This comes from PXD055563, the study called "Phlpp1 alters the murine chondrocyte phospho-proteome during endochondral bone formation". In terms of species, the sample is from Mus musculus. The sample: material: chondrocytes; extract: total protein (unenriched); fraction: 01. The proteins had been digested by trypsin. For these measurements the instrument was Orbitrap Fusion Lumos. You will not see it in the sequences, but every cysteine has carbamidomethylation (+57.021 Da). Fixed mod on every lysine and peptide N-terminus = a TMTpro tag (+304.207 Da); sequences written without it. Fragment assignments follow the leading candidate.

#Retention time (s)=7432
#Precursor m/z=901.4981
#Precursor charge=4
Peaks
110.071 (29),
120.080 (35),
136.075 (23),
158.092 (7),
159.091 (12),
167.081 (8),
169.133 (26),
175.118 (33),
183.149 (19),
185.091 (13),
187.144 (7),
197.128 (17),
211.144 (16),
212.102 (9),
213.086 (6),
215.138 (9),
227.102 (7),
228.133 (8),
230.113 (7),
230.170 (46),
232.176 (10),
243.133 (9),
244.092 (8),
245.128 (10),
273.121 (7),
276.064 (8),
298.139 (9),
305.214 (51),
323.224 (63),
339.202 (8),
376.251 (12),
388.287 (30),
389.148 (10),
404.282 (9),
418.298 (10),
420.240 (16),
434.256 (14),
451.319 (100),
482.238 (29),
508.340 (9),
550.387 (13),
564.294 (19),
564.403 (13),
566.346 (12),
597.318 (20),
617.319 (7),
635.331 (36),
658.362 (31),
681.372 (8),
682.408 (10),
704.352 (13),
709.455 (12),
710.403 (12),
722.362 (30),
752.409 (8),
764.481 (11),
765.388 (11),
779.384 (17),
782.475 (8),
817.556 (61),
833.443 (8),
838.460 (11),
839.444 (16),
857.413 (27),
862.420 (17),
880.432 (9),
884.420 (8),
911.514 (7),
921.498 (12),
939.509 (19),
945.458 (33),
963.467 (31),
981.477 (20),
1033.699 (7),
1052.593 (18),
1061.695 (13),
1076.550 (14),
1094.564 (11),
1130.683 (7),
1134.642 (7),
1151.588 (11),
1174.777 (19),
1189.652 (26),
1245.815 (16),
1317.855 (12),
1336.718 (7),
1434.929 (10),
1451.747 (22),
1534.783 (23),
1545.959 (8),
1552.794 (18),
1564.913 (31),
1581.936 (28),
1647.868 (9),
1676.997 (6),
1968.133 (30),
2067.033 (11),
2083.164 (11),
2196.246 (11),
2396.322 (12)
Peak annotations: y1 at 175.118; y4 at 817.556; y7 at 1130.683; y11 at 1581.936; y14 at 1968.133; y15 at 2083.164; y16 at 2196.246; y18 at 2396.322; b1 at 420.240; b3 at 564.294; b4 at 635.331; b5 at 722.362; b6 at 779.384; b7 at 880.432; b8 at 981.477; b9 at 1094.564; y1-NH3 at 158.092; y11-NH3 at 1564.913; y12-H2O at 1676.997; b4-H2O at 617.319; b5-H2O at 704.352; b7-H2O at 862.420; b8-H2O at 963.467; b9-H2O at 1076.550; internal LDC at 389.148; whole tag at 305.214
Best hit: DGSASGTTLLEALDCILPPTRPTDKPLR
Confidence: confident
Molecular formula: C144[13C]14H266N38[15N]4O50S
Theoretical neutral mass: 3601.9635 Da
Share of listed intensity explained: 31%
Cleavages seen: 16 of 27
Organism: Mus musculus
Measured neutral mass: 3601.963 Da
Order not fixed by the main ion series: G2-S3, E11-A12, C15-L17, P18-R21, P22-D24, K25-L27